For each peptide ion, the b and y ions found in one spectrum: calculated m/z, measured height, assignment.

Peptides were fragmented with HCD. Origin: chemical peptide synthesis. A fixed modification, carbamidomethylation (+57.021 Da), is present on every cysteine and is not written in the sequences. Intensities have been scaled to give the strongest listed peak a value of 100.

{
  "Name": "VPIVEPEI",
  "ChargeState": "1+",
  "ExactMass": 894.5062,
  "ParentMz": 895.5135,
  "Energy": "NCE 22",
  "msms": [[197.1284,2.3,"b2"],[261.1445,0.9,"y2"],[310.2125,7.9,"b3"],[358.1973,28.1,"y3"],[409.2809,8.7,"b4"],[487.2399,9.3,"y4"],[538.3235,100.0,"b5"],[586.3083,7.4,"y5"],[635.3763,2.4,"b6"],[764.4189,6.5,"b7"],[796.4451,3.4,"y7"]]
}

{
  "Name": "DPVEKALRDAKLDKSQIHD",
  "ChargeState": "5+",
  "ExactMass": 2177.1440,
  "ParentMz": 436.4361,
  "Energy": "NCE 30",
  "msms": [[134.0448,20.6,"y1"],[213.0870,13.6,"b2"],[243.1293,2.9,"y6+++"],[271.1037,31.8,"y2"],[300.1428,2.2,"y5++"],[312.1554,4.9,"b3"],[319.1663,2.1,"y8+++"],[361.8646,8.3,"y9+++"],[364.1903,15.8,"y6++"],[384.1878,10.5,"y3"],[385.5436,100.0,"y10+++"],[421.7038,24.9,"y7++"],[441.1980,2.8,"b4"],[446.2576,13.8,"b12+++"],[455.2613,64.4,"b8++"],[475.9197,2.6,"y12+++"],[478.2458,60.2,"y8++"],[512.7747,22.7,"b9++"],[513.6144,7.3,"y13+++"],[527.2983,2.2,"b14+++"],[537.2934,21.7,"y14+++"],[542.2933,9.0,"y9++"],[577.8118,7.2,"y10++"],[579.9917,26.2,"y15+++"],[599.2784,22.0,"y5"],[612.3408,4.1,"b11++"],[623.0059,27.0,"y16+++"],[656.0287,8.2,"y17+++"],[668.8828,2.6,"b12++"],[727.3734,8.6,"y6"],[842.4003,6.9,"y7"],[955.4843,2.0,"y8"]]
}

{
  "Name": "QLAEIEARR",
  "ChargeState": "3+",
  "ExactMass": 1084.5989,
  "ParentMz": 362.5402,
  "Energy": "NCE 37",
  "msms": [[175.1190,100.0,"y1"],[201.6322,47.7,"y3++"],[266.1535,8.4,"y4++"],[322.6956,38.5,"y5++"],[387.2169,26.1,"y6++"],[422.7354,48.0,"y7++"],[479.2774,4.5,"y8++"],[531.2997,13.4,"y4"],[644.3839,6.7,"y5"]]
}

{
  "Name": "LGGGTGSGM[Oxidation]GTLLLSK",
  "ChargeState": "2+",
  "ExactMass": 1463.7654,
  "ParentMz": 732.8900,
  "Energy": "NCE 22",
  "msms": [[147.1128,42.0,"y1"],[171.1128,23.7,"b2"],[228.1343,15.0,"b3"],[234.1448,82.3,"y2"],[285.1557,16.3,"b4"],[347.2289,60.7,"y3"],[386.2034,31.8,"b5"],[460.3130,31.8,"y4"],[530.2569,28.9,"b7"],[540.2919,11.3,"y11++"],[590.8157,19.1,"y12++"],[619.3265,30.0,"y13++"],[647.8372,72.2,"y14++"],[676.3480,100.0,"y15++"],[935.5230,43.4,"y9"],[1022.5551,31.2,"y10"],[1079.5765,57.7,"y11"],[1118.5510,24.6,"b13"],[1231.6351,32.9,"b14"]]
}

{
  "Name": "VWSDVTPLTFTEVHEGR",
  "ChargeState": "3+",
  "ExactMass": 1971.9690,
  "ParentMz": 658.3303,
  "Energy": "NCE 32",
  "msms": [[175.1190,6.6,"y1"],[181.0951,1.0,"y3++"],[232.1404,17.1,"y2"],[249.6246,1.8,"y4++"],[286.1550,50.3,"b2"],[299.1588,1.7,"y5++"],[361.1830,12.5,"y3"],[363.6801,0.9,"y6++"],[373.1870,4.2,"b3"],[414.2039,3.6,"y7++"],[487.7382,4.6,"y8++"],[488.2140,7.7,"b4"],[498.2419,26.6,"y4"],[538.2620,15.5,"y9++"],[587.2824,2.3,"b5"],[594.8040,8.2,"y10++"],[597.3104,20.8,"y5"],[643.3304,100.0,"y11++"],[688.3301,1.8,"b6"],[693.8542,36.0,"y12++"],[726.3529,19.2,"y6"],[743.3884,3.3,"y13++"],[800.9019,2.4,"y14++"],[827.4006,37.1,"y7"],[844.4179,9.4,"y15++"],[937.4576,0.9,"y16++"],[974.4690,35.6,"y8"],[1075.5167,43.8,"y9"],[1188.6007,11.9,"y10"],[1285.6536,70.8,"y11"],[1386.7012,7.4,"y12"]]
}

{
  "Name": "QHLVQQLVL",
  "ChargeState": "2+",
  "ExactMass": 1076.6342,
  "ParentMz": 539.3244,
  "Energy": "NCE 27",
  "msms": [[132.1019,19.1,"y1"],[231.1703,34.1,"y2"],[266.1248,3.4,"b2"],[303.6715,13.8,"b5++"],[367.7008,60.2,"b6++"],[379.2088,4.9,"b3"],[424.2429,49.7,"b7++"],[473.7771,4.6,"b8++"],[478.2773,10.2,"b4"],[606.3358,20.1,"b5"],[734.3944,99.6,"b6"],[847.4785,100.0,"b7"],[946.5469,12.9,"b8"]]
}